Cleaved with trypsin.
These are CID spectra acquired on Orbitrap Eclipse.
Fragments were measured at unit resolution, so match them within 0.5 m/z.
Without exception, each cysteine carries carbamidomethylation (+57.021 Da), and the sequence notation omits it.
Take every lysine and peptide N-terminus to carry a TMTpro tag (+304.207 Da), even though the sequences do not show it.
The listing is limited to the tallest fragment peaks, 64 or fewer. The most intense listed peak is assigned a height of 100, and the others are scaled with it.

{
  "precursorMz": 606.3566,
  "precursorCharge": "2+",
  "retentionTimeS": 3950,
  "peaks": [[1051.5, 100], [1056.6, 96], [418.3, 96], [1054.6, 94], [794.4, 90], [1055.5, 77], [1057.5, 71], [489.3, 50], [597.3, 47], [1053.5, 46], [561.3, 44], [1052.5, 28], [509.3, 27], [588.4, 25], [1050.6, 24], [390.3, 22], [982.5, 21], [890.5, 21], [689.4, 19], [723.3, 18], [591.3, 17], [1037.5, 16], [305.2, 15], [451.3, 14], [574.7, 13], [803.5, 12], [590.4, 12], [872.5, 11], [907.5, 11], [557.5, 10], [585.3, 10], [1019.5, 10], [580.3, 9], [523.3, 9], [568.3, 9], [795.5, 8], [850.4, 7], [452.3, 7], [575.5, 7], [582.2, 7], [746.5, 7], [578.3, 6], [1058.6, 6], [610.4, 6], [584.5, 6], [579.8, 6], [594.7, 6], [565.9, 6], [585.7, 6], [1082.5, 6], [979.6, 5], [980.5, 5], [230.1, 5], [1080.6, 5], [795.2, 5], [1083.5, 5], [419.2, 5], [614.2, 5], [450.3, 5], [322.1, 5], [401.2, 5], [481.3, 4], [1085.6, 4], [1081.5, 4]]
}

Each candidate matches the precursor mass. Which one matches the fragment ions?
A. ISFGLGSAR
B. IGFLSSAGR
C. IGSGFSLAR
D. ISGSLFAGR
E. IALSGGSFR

The answer is E.

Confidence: very high, 99%
Matched peaks: b1 418.3 | y8 794.4 | b2 489.3 | precursor-H2O(2+) 597.3 | a1 390.3 | b7 890.5 | b4 689.4 | y7 723.3 | b8 1037.5 | y2-NH3 305.2 | b6 803.5 | b7-H2O 872.5 | b8-H2O 1019.5 | y5 523.3 | b5 746.5 | y6 610.4 | b3-H2O 584.5 | b1 iso1 419.2 | y2 322.1